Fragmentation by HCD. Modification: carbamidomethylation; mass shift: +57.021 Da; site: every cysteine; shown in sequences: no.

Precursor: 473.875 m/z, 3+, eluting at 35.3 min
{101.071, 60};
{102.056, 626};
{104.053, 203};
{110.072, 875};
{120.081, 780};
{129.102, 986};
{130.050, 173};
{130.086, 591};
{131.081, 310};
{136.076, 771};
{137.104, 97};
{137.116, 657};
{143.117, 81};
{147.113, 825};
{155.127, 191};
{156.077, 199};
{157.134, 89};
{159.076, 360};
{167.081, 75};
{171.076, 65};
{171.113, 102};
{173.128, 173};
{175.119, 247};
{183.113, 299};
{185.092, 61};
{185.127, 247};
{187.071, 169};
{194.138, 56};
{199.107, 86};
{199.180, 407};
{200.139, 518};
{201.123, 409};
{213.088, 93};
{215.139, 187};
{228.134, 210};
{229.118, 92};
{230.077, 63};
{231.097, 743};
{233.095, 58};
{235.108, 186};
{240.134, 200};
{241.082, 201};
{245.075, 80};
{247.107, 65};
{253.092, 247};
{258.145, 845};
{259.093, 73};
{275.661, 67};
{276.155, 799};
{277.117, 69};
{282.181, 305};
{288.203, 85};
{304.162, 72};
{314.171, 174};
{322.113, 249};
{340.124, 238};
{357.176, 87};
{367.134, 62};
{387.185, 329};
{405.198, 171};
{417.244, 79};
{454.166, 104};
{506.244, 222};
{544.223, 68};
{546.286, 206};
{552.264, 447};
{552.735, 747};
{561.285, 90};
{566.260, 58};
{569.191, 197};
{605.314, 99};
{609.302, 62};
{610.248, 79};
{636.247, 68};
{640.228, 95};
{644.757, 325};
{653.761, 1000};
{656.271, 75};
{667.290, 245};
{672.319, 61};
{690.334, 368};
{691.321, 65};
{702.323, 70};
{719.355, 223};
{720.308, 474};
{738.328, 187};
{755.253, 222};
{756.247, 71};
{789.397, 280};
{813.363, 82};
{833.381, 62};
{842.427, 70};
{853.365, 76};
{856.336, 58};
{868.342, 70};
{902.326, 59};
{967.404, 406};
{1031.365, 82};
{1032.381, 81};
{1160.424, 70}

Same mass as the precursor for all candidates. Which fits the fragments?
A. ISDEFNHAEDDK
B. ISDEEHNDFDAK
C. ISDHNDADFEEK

Option C: ISDHNDADFEEK. Ion types: b and y; matched: 5 for A, 6 for B and 13 for C.

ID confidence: 0.99
Peak identities:
* 102.056 = immonium E
* 110.072 = immonium H
* 120.081 = immonium F
* 129.102 = y1-H2O
* 130.086 = y1-NH3
* 147.113 = y1
* 159.076 = internal-DA-CO
* 173.128 = a2
* 183.113 = b2-H2O
* 187.071 = internal-DA
* 201.123 = b2
* 230.077 = internal-ND
* 231.097 = internal-EE-CO
* 241.082 = internal-EE-H2O
* 253.092 = internal-DH
* 258.145 = y2-H2O
* 259.093 = internal-EE
* 276.155 = y2
* 277.117 = internal-FE
* 322.113 = internal-SDH-H2O
* 340.124 = internal-SDH
* 367.134 = internal-DHN
* 387.185 = y3-H2O
* 405.198 = y3
* 454.166 = internal-SDHN
* 544.223 = y9-NH3^2
* 552.264 = y4
* 552.735 = y9^2
* 610.248 = y10^2
* 644.757 = y11-H2O^2
* 653.761 = y11^2
* 667.290 = y5
* 720.308 = y6-H2O
* 738.328 = y6
* 853.365 = y7
* 868.342 = b8
* 967.404 = y8